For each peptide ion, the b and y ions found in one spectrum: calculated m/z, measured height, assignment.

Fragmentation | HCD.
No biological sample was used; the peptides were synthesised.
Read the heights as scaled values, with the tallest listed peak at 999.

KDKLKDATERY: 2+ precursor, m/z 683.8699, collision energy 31
244.129	370	b2
338.182	200	y2
372.224	320	b3
441.719	40	y7++
467.225	50	y3
485.308	480	b4
498.261	30	y8++
562.309	999	y9++
568.273	120	y4
593.333	300	b10++
613.403	270	b5
619.822	819	y10++
639.310	679	y5
728.430	230	b6
754.337	899	y6
799.467	50	b7
882.432	959	y7
900.515	30	b8
995.516	639	y8
1029.557	70	b9
1123.611	250	y9
1238.638	190	y10

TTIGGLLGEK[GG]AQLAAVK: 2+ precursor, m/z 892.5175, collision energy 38
147.113	589	y1
203.103	400	b2
246.181	420	y2
317.218	390	y3
388.255	450	y4
430.230	260	b5
501.340	200	y5
543.314	280	b6
621.364	210	y11++
629.398	300	y6
700.435	430	y7
942.573	240	y8
1071.616	240	y9
1128.637	999	y10
1241.721	440	y11
1468.848	230	y14

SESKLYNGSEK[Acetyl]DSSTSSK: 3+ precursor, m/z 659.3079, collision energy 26
147.113	60	y1
217.082	330	b2
234.145	90	y2
304.114	20	b3
321.177	120	y3
411.703	10	b7++
422.225	90	y4
432.209	70	b4
440.214	50	b8++
441.214	300	y8++
483.730	10	b9++
505.735	150	y9++
509.257	120	y5
545.293	100	b5
549.251	100	y10++
577.762	80	y11++
596.289	420	y6
633.304	50	b11++
634.784	60	y12++
690.818	20	b12++
708.356	170	b6
711.316	999	y7
716.315	20	y13++
734.334	40	b13++
822.399	110	b7
836.905	50	y15++
879.421	120	b8
880.421	559	y16++
881.421	699	y8
966.453	70	b9
1010.464	270	y9
1095.495	180	b10
1097.496	70	y10
1154.517	60	y11

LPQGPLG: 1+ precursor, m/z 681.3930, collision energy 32
211.144	220	b2
286.176	260	y3
339.203	190	b3
343.198	370	y4
396.224	470	b4
493.277	180	b5
568.309	999	y6
606.361	120	b6